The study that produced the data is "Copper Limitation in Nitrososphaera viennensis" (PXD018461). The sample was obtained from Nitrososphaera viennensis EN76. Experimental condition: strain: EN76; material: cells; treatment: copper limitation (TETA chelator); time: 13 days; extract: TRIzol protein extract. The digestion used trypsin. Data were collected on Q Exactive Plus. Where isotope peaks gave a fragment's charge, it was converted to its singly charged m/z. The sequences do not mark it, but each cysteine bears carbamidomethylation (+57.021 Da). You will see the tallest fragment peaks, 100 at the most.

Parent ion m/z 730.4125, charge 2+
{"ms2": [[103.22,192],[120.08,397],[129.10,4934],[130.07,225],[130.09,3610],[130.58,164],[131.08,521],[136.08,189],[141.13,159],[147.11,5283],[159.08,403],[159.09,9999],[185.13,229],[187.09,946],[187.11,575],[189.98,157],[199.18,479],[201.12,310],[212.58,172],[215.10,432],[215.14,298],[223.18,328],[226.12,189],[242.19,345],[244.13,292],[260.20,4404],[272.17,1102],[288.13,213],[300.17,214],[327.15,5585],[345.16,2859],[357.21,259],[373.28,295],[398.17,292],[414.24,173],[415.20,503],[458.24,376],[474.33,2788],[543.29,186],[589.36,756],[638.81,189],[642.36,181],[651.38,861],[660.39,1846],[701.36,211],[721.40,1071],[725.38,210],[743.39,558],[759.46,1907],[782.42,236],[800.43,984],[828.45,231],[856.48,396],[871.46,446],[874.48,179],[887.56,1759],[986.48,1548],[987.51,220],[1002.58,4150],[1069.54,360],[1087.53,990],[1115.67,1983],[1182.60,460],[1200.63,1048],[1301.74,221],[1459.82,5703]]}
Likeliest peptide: GTWLDKVADTLIK, very high, 99%
PTMs: none | Molecular formula: C67H110N16O20 | Mass error: +1.5 ppm | Backbone bonds with an ion: 11 of 12 | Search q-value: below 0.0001 | Protein: Lysine--tRNA ligase (lysS, A0A060HGF0) | Protein's organism: Nitrososphaera viennensis | Order taken from the database: G1-T2
Identified fragments: 129.10: y1-H2O | 130.09: y1-NH3 | 131.08: a2 | 147.11: y1 | 159.08: b2 | 159.09: imm. W | 215.14: internal TL | 242.19: y2-H2O | 244.13: internal DK | 260.20: y2 | 272.17: internal WL-CO | 288.13: internal TW | 300.17: internal WL | 327.15: b3-H2O | 345.16: b3 | 357.21: internal LDK | 373.28: y3 | 414.24: internal DKVA | 415.20: internal WLD | 458.24: b4 | 474.33: y4 | 543.29: internal WLDK | 589.36: y5 | 651.38: y11 2+ | 660.39: y6 | 701.36: b6 | 721.40: precursor-H2O 2+ | 759.46: y7 | 782.42: b7-H2O | 800.43: b7 | 871.46: b8 | 887.56: y8 | 986.48: b9 | 1002.58: y9 | 1069.54: b10-H2O | 1087.53: b10 | 1115.67: y10 | 1182.60: b11-H2O | 1200.63: b11 | 1301.74: y11 | 1459.82: precursor